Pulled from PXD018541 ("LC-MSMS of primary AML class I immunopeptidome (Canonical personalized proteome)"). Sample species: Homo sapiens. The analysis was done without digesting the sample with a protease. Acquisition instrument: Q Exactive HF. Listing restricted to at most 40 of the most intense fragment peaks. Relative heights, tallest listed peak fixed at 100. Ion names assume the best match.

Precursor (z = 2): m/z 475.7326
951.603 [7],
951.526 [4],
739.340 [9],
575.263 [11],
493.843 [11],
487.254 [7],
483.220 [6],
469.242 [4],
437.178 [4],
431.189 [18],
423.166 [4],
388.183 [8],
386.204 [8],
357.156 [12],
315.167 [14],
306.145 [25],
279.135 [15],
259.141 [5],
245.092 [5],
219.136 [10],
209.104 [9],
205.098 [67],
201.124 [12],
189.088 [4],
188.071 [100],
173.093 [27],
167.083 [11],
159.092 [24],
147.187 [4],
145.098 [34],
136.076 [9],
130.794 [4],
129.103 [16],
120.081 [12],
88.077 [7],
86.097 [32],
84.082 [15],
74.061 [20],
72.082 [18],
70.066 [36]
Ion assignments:
- 72.082: imm(V)
- 74.061: a1
- 145.098: a2
- 159.092: imm(W)
- 173.093: b2
- 205.098: y1
- 306.145: y2
- 315.167: int. SQV
- 386.204: int. ASQV
- 388.183: b4
- 469.242: b5-18
- 487.254: b5
Likeliest peptide: TASQVASTW (prob. 0.99)
PTMs: none | Elemental formula: C41H63N11O15 | Theoretical neutral mass: 949.4505 Da | Mass error: +0.1 ppm | Share of listed intensity explained: 40% | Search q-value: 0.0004 | Species: Homo sapiens | Stretches of unproven order: T1-A2, S3-Q4, A6-S7